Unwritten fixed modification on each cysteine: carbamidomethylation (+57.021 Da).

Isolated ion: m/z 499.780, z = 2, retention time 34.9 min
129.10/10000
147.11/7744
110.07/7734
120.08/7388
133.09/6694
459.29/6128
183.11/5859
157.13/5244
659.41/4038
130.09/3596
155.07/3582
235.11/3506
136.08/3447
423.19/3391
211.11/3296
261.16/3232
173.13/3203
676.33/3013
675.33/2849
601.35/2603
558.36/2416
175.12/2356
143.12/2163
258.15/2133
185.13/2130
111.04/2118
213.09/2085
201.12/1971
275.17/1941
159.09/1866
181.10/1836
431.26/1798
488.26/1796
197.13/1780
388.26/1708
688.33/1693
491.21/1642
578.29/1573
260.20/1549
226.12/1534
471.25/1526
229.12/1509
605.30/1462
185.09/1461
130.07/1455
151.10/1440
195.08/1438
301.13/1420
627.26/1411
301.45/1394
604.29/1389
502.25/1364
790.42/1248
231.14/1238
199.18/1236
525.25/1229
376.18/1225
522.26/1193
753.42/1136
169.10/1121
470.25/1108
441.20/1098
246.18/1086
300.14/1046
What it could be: {"(pyro)-QVETVALQK": 0.99}
Modifications: cyclisation to pyroglutamate on the N-terminus
Formula: C44H75N11O15
Theoretical neutral mass: 997.5444 Da
Matched intensity: 33%
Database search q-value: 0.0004
Residues the ladder does not order: Q1-V2
Ions assigned:
y1 147.11
y2 275.17
y3 388.26
y4 459.29
y5 558.36
y6 659.41
b2 211.11
b4 441.20
y1-H2O 129.10
y1-NH3 130.09
y2-NH3 258.15
b4-H2O 423.19
b5-H2O 522.26
a2 183.11

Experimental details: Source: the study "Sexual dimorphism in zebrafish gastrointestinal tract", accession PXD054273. The origin of the sample is Danio rerio. Sample conditions: material: gastrointestinal tract. The peptides result from digestion with trypsin. The measurements used Q Exactive HF as the mass spectrometer and HCD for fragmentation.